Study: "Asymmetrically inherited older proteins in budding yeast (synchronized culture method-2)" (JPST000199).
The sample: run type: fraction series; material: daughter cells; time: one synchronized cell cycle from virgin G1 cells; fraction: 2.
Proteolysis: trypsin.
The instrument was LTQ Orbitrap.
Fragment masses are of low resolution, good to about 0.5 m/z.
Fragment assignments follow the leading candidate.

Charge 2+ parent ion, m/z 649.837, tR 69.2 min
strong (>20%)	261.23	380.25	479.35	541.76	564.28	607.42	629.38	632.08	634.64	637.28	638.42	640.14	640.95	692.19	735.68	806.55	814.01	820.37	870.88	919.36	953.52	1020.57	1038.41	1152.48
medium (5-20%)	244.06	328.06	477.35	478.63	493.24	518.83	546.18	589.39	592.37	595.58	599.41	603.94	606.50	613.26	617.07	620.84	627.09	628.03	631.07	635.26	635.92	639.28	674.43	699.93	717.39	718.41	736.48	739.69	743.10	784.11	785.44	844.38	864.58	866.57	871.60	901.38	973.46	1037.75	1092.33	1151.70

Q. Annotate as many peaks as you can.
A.
y3: 380.25
y4: 479.35
y5: 607.42
y7: 806.55
y8: 953.52
y8++: 477.35
y10++: 592.37
b4: 493.24
b5: 564.28
b6: 692.19
b7: 820.37
b8: 919.36
y6-NH3: 718.41
b3-H2O: 328.06
b5-H2O: 546.18
b8-H2O: 901.38
prec-H2O++: 640.95

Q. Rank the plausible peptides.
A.
* DTEFAQQVLNK[Label:13C(6)] 0.99

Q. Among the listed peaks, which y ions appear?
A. y3, y4, y5, y7, y8 and y10.